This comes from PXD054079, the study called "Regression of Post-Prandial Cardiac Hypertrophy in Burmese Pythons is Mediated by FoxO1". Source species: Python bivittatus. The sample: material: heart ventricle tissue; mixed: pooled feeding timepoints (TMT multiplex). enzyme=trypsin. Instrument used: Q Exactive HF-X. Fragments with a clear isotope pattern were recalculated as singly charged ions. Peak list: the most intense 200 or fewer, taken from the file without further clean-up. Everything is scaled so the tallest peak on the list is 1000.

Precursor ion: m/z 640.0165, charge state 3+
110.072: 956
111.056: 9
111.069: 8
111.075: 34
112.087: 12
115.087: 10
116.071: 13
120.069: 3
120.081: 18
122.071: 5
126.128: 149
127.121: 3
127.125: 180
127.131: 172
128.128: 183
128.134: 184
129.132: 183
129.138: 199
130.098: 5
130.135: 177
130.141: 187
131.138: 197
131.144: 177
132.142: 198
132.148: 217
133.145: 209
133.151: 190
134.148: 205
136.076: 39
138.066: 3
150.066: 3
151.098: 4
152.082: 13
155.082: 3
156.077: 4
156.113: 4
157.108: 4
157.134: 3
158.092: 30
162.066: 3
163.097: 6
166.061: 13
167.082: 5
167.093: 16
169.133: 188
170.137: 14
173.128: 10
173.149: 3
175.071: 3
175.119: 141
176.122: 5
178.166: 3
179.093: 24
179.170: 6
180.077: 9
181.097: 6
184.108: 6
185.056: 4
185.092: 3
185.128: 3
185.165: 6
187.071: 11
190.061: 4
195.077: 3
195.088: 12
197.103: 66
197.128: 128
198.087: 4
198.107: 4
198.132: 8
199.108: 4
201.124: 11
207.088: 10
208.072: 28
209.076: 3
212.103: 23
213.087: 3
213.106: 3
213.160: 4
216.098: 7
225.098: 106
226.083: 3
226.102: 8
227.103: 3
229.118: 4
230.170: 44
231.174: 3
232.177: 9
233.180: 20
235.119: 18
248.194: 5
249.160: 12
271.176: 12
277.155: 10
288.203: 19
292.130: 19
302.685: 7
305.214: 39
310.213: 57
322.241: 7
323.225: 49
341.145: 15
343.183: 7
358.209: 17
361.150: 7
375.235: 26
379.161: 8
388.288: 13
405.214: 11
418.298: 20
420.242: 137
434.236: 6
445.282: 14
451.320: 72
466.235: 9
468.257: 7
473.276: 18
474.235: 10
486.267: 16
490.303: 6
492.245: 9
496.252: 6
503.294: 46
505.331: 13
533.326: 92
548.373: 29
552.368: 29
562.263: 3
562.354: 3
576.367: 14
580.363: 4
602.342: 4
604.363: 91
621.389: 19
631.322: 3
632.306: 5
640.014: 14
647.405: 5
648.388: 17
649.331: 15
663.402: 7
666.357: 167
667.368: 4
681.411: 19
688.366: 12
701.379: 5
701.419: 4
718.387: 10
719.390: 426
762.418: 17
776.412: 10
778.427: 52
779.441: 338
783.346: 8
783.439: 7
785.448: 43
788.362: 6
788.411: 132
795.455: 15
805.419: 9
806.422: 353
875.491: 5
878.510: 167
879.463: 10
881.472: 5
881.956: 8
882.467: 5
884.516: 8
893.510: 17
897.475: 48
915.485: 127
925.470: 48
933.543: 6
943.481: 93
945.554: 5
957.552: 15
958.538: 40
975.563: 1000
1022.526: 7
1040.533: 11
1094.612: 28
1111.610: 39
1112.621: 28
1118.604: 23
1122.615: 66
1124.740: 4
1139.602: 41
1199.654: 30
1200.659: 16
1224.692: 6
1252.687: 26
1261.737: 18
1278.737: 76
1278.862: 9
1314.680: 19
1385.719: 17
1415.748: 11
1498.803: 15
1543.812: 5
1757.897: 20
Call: [+304.2071]-DLADSHPVLYQSLR
Confidence: 0.99
Mods: a TMTpro tag on the N-terminus
Molecular formula: C79[13C]7H137N21[15N]2O26
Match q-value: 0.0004
Protein: Ubiquitin-protein ligase E3A (UBE3A, A0A9F3QS08)
Protein positions: 678-691
Precursor neutral mass: 1917.028 Da
Peak labels: imm H 110.072; imm H isotope 111.075; imm R-NH3 112.087; reporter 126.128; reporter 127.121; reporter 127.125; reporter 127.131; reporter 128.128; reporter 128.134; reporter 129.132; reporter 129.138; reporter 130.135; reporter 130.141; reporter 131.138; reporter 131.144; reporter 132.142; reporter 132.148; reporter 133.145; reporter 133.151; reporter 134.148; imm Y 136.076; y1-H2O 157.108; int LA-CO 157.134; y1-NH3 158.092; int PV-CO 169.133; int PV-CO isotope 170.137; int SL-CO 173.128; y1 175.119; y1 isotope 176.122; int LA 185.128; int VL-CO 185.165; int AD 187.071; int SH-CO 197.103; int PV 197.128; int QS-H2O 198.087; int SH-CO isotope 198.107; int PV isotope 198.132; int SL 201.124; int SH-H2O 207.088; int VL 213.160; int QS 216.098; int SH 225.098; int SH isotope 226.102; int SH 2nd isotope 227.103; int HP 235.119; int LY-CO 249.160; y2-NH3 271.176; int LY 277.155; y2 288.203; int YQ 292.130; tag ion 305.214; int PVL 310.213; y3-NH3 358.209; int YQS-H2O 361.150; y3 375.235; int YQS 379.161; int LYQ 405.214; b1 420.242; int PVLY 473.276; y4-NH3 486.267; int LYQS 492.245; y4 503.294; a2 505.331; b2 533.326; a3 576.367; b3 604.363; prec³⁺ 640.014; y5-NH3 649.331; y5 666.357; int PVLYQS 688.366; b4-H2O 701.379; b4 719.390; y6-NH3 762.418; a5 778.427; y6 779.441; b5-H2O 788.411; b5 806.422; y7 878.510; a6 915.485; b6-H2O 925.470; b6 943.481; y8-H2O 957.552; y8-NH3 958.538; y8 975.563; b7-H2O 1022.526; b7 1040.533; y9-H2O 1094.612; a8 1111.610; a8 isotope 1112.621; b8 1139.602; y10 1199.654; y10 isotope 1200.659; a9 1224.692; b9 1252.687; y11 1314.680; y12 1385.719; b10 1415.748; y13 1498.803; b11 1543.812